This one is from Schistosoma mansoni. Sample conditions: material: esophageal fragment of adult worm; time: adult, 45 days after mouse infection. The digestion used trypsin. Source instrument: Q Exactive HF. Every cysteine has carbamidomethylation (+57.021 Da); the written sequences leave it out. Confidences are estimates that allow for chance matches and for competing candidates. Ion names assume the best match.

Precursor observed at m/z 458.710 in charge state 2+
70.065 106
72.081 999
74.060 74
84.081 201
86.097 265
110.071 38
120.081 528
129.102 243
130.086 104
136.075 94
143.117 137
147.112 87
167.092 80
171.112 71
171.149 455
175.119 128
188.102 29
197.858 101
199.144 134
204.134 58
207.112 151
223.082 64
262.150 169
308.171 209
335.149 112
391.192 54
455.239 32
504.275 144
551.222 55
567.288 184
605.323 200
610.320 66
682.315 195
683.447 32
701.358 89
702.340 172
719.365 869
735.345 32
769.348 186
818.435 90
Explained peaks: 175.119 = y1, 567.288 = y4, 682.315 = y5, 769.348 = y6, 207.112 = a2, 74.060 = imm. T, 120.081 = imm. F, 136.075 = imm. Y
Likeliest peptide: FSDYQTR - 99%
Modified residues: none
Theoretical neutral mass: 915.4086 Da
Share of listed intensity explained: 22%
Further peaks fit a co-eluting peptide: VVNTLESR (2+), giving 199.144 = b2, 262.150 = y2, 391.192 = y3, 504.275 = y4, 605.323 = y5, 719.365 = y6, 818.435 = y7